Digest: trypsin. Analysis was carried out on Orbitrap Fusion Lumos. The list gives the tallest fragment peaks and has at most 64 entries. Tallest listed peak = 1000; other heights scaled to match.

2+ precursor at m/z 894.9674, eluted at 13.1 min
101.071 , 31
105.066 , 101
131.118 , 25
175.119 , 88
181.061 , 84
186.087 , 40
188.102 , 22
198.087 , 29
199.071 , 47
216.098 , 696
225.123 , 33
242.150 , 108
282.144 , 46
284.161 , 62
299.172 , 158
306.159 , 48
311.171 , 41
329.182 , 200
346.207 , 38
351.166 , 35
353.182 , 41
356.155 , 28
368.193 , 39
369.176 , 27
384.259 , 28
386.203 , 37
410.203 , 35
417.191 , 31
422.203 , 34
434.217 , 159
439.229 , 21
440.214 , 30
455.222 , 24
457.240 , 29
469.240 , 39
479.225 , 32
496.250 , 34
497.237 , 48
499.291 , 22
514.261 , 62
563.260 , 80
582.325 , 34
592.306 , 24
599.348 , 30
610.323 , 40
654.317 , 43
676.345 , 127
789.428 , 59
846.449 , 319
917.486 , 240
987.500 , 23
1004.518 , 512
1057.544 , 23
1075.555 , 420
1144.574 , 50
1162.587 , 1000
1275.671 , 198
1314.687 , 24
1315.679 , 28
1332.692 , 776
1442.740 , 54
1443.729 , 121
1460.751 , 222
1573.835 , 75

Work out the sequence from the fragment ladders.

In neutral form, the 2+ precursor at m/z 894.9674 has a mass of 1787.920 Da.

For the y series, read from the C-terminus and start from water plus a proton (19.018):
y1 175.119: +156.101 = R
y2 306.159: +131.040 = M
y3 434.217: +128.058 = Q
y4 563.260: +129.043 = E
y5 676.345: +113.085 = L/I
y6 789.428: +113.083 = L/I
y7 846.449: +57.021 = G
y8 917.486: +71.037 = A
y9 1004.518: +87.032 = S
y10 1075.555: +71.037 = A
y11 1162.587: +87.032 = S
y12 1275.671: +113.084 = L/I
y13 1332.692: +57.021 = G
y14 1460.751: +128.059 = Q
y15 1573.835: +113.084 = L/I
Gap between the last y ion and the whole peptide (MH+): 215.09 = perhaps N + T, or Q + S (order unknown)

b fragments, read from the N-terminus, starting with one proton (1.007):
b2 216.098: +215.091 = perhaps N + T, or Q + S (order unknown)
b3 329.182: +113.084 = L/I
b4 457.240: +128.058 = Q
b5 514.261: +57.021 = G

Sequence with mass gaps: [215.091]LQGLSASAGLLEQMR. I and L are not distinguished.

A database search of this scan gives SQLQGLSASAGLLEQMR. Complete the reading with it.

215.091 Da is SQ, whose residues add up to 215.091.
Its calculated mass is 1787.920 Da, and the precursor gives 1787.920.

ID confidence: very high
Peak annotations: imm(Q) = 101.071, y1+ = 175.119, QG internal = 186.087, a2+ = 188.102, b2-H2O+ = 198.087, b2-NH3+ = 199.071, b2+ = 216.098, QL internal = 242.150, LQG internal = 299.172, y2+ = 306.159, b3-H2O+ = 311.171, b3+ = 329.182, QGLS internal = 386.203, y3-NH3+ = 417.191, y3+ = 434.217, b4-H2O+ = 439.229, b4-NH3+ = 440.214, b4+ = 457.240, b5-H2O+ = 496.250, b5-NH3+ = 497.237, b5+ = 514.261, y4+ = 563.260, b6-NH3+ = 610.323, y5+ = 676.345, y6+ = 789.428, y7+ = 846.449, y8+ = 917.486, y9-NH3+ = 987.500, y9+ = 1004.518, y10-H2O+ = 1057.544, y10+ = 1075.555, y11-H2O+ = 1144.574, y11+ = 1162.587, y12+ = 1275.671, y13-H2O+ = 1314.687, y13+ = 1332.692, y14-H2O+ = 1442.740, y14-NH3+ = 1443.729, y14+ = 1460.751, y15+ = 1573.835